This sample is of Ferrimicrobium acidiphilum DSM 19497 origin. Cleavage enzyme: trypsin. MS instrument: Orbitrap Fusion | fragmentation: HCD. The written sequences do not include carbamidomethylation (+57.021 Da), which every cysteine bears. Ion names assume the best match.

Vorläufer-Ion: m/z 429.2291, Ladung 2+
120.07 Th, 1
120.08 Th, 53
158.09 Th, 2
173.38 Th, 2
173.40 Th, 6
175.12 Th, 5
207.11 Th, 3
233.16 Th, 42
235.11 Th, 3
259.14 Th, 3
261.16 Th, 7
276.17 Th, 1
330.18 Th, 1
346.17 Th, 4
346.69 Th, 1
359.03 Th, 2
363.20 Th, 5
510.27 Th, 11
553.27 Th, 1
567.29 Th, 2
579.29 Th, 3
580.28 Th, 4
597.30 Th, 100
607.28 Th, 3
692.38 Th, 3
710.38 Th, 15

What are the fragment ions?
y(1) +R 175.12
y(2) +T 276.17
y(3) +S 363.20
y(4) +F 510.27
y(5) +S 597.30
y(6) +L 710.38
b(2) +FL 261.16
y(1)-NH3 158.09
y(2)-NH3 259.14
y(3)-NH3 346.17
y(5)-H2O 579.29
y(6)-H2O 692.38
y(6)-H2O²⁺ 346.69
b(3)-H2O 330.18
a(2) 233.16
internal-SF-CO 207.11
internal-SF 235.11
immonium F 120.08

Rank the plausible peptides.
FLSFSTR, probability 99%